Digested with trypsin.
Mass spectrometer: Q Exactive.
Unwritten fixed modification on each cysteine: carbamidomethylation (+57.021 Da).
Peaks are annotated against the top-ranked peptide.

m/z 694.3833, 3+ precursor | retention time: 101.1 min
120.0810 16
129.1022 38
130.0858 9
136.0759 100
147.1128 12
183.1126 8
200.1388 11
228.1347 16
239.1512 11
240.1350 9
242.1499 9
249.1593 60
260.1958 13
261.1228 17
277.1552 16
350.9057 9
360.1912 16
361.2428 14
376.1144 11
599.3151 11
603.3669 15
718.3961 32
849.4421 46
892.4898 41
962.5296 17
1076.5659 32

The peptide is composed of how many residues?
Its length is 17 residues.

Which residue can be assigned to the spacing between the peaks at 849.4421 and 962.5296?
The spacing of 113.0875 matches leucine or isoleucine (L/I), whose residue mass is 113.0841.

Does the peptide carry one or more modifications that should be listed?
No, none.

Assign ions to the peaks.
y1 +K: 147.1128
y2 +L: 260.1958
y3 +T: 361.2428
y5 +EL: 603.3669
y6 +D: 718.3961
y7 +M: 849.4421
y8 +L: 962.5296
y9 +N: 1076.5659
b2 +YL: 277.1552
b7: 892.4898
y1-H2O: 129.1022
y1-NH3: 130.0858
a2: 249.1593
int. IN-CO: 200.1388
int. IN: 228.1347
int. LQ: 242.1499
int. PY: 261.1228
int. PYV: 360.1912
int. MDE: 376.1144
Imm-Y: 136.0759

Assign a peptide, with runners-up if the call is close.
{"YLQKPYVINLMDELTLK": "almost certain"}

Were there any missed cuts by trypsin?
No missed cleavages.

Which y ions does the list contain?
y1, y2, y3, y5, y6, y7, y8 and y9.

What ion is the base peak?
m/z 136.0759, ion Imm-Y, the immonium ion of tyrosine.

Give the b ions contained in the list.
b2 and b7.